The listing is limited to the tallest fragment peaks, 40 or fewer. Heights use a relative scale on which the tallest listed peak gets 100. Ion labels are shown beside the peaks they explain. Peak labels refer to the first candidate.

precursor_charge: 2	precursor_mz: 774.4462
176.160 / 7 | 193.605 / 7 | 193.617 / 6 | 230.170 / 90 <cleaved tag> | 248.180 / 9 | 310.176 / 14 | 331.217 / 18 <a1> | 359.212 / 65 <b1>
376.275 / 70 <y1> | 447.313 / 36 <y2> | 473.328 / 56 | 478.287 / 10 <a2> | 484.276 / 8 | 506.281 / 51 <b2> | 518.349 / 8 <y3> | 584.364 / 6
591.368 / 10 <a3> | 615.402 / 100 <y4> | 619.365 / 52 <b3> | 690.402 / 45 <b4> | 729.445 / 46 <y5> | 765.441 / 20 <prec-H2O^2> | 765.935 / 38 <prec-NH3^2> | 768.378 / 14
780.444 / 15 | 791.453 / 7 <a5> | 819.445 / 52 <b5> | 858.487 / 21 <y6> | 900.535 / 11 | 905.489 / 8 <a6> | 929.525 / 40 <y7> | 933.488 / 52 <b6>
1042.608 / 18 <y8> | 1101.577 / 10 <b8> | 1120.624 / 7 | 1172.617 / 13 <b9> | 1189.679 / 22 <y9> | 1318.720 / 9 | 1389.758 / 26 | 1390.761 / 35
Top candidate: (tmt)-EFLAENPAAK(tmt) - very high, 99%
Formula: C65[13C]8H116N14[15N]2O20
Precursor error: +1.1 ppm
Bonds covered: 9 of 9
Species: Oceanidesulfovibrio marinus
Measured neutral mass: 1546.878 Da
Order not fixed by the main ion series: none

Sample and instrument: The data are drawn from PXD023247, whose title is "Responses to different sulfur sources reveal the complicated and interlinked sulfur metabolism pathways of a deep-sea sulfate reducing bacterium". This sample is of Oceanidesulfovibrio marinus origin. Recorded for this sample: run type: fraction series; strain: CS1; material: cells. Proteins were cut into peptides with trypsin. The mass spectrometer used was Q Exactive Plus, with HCD as the fragmentation method.